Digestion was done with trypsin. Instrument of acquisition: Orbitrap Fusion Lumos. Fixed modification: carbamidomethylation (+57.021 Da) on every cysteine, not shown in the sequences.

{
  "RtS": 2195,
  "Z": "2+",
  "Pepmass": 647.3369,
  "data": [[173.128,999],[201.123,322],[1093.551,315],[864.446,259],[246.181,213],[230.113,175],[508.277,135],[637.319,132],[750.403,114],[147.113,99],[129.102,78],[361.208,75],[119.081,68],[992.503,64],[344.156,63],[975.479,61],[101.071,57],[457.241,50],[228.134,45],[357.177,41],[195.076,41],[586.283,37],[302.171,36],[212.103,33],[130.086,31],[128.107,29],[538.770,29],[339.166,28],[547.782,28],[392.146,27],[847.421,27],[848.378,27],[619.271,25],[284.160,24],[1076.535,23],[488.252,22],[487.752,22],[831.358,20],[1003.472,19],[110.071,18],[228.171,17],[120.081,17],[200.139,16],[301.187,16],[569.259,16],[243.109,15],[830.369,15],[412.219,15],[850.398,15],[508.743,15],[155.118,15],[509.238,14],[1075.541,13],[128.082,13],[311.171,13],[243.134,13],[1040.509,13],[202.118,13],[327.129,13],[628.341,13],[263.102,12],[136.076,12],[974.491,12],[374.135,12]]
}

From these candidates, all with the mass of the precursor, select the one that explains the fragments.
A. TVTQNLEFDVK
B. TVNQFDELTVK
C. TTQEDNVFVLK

A
Per candidate, the matched b and y ions number 11 for A, 4 for B and 1 for C.

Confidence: 99%
Fragment annotation:
- 147.11: y1
- 246.18: y2
- 361.21: y3
- 508.28: y4
- 637.32: y5
- 750.40: y6
- 864.45: y7
- 992.50: y8
- 1093.55: y9
- 201.12: b2
- 302.17: b3
- 129.10: y1-H2O
- 130.09: y1-NH3
- 228.17: y2-H2O
- 847.42: y7-NH3
- 974.49: y8-H2O
- 975.48: y8-NH3
- 487.75: y8-H2O^2
- 1075.54: y9-H2O
- 1076.54: y9-NH3
- 538.77: y9-NH3^2
- 284.16: b3-H2O
- 412.22: b4-H2O
- 173.13: a2
- 200.14: NL-CO internal
- 202.12: TQ-CO internal
- 212.10: TQ-H2O internal
- 228.13: NL internal
- 230.11: TQ internal
- 243.11: QN internal
- 243.13: LE internal
- 263.10: FD internal
- 339.17: NLE-H2O internal
- 344.16: TQN internal
- 357.18: NLE internal
- 374.14: EFD-H2O internal
- 392.15: EFD internal
- 457.24: TQNL internal
- 101.07: immonium Q
- 120.08: immonium F
- 488.25: y8-H2O^2 isotope